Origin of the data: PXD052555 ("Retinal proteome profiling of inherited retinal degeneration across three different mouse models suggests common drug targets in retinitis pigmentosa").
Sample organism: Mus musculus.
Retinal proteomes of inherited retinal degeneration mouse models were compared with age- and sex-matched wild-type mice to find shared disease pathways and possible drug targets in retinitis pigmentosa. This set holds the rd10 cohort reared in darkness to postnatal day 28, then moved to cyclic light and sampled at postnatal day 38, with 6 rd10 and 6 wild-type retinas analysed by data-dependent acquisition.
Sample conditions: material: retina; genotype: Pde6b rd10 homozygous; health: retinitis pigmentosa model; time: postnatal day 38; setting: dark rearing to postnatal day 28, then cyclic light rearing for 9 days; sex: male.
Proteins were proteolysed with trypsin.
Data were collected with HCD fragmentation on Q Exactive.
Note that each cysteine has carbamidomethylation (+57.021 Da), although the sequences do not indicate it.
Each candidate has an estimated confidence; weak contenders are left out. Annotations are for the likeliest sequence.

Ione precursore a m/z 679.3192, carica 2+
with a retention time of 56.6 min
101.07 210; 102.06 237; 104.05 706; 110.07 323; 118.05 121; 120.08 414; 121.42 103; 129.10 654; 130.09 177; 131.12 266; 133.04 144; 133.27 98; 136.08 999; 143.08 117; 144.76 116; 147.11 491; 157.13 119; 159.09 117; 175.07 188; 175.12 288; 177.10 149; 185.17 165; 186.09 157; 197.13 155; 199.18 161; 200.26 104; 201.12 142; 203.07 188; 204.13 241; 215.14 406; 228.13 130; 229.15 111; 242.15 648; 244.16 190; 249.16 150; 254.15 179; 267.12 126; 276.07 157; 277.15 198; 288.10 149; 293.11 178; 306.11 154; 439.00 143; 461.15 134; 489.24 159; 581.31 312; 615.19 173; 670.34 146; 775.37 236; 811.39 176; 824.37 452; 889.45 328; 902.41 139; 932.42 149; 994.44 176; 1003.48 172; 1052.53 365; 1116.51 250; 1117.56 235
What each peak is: y1 +K 147.11; y2 +G 204.13; y8 889.45; y9 +Y 1052.53; b2 +SS 175.07; b3 +M 306.11; y1-H2O 129.10; y1-NH3 130.09; b3-H2O 288.10; imm(Q) 101.07; imm(E) 102.06; imm(M) 104.05; imm(Y) 136.08
Plausible peptides:
- SSMYSQEEVLGK 90%
Formula: C57H92N14O22S; Theoretical neutral mass: 1356.6231 Da; Mass error: +0.5 ppm; Share of listed intensity explained: 35%; Cleavages seen: 5 of 11; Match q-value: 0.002; Protein match: Nuclear pore complex protein Nup133 (Nup133, Q8R0G9); Protein positions: 746-757; Neutral mass: 1356.624 Da